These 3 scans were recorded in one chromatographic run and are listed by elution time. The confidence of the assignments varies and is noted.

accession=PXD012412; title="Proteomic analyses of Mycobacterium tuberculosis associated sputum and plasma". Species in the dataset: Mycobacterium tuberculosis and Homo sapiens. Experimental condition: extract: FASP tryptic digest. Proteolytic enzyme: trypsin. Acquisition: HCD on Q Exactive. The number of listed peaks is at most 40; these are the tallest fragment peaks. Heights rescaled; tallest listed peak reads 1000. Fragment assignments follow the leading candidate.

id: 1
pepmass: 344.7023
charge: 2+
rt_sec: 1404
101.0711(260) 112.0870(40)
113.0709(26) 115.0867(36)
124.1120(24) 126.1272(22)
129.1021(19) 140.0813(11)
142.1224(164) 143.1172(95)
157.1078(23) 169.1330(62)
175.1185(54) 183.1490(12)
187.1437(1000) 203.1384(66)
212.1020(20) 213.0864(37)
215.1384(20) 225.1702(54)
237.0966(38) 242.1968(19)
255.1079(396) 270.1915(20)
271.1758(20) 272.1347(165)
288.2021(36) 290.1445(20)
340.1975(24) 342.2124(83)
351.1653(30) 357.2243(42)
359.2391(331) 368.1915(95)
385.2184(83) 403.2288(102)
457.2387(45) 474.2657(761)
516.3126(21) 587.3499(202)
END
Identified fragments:
- 203.1384: y2
- 271.1758: b3
- 342.2124: b4
Possible identities:
1. KAAAGSAL - 0.40

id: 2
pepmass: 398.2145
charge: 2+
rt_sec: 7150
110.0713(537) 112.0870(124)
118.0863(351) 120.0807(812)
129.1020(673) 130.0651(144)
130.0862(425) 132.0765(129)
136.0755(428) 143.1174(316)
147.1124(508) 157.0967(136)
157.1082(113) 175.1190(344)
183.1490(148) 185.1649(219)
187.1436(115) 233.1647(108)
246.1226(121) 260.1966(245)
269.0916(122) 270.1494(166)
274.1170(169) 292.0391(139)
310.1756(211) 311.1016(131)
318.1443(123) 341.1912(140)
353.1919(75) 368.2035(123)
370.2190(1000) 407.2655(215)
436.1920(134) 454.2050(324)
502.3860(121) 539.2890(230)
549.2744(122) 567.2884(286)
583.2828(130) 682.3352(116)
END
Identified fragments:
- 147.1124: y1
- 310.1756: y2
- 583.2828: y5
- 682.3352: y6
- 129.1020: y1-H2O
- 130.0862: y1-NH3
- 185.1649: a2
- 136.0755: Imm-Y
Possible identities:
1. LVDSAYK - 0.80

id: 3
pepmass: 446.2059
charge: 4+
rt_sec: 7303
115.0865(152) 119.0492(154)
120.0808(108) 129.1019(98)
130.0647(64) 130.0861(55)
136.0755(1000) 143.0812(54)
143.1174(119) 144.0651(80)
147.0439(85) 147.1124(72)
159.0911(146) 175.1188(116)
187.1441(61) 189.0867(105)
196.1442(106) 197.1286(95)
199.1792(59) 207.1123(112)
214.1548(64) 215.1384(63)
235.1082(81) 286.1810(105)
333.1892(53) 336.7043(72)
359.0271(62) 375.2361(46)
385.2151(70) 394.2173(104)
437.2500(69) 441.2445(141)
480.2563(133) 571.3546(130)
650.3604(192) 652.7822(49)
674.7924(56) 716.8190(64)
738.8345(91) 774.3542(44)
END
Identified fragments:
- 147.1124: y1
- 333.1892: y2
- 738.8345: y12 2+
- 774.3542: y13 2+
- 235.1082: b2
- 129.1019: y1-H2O
- 130.0861: y1-NH3
- 207.1123: a2
- 136.0755: Imm-Y
- 159.0911: Imm-W
Possible identities:
1. YAASSYLSLTPEQWK + a calcium ion in place of two protons (+37.947 Da) (site open) - 0.40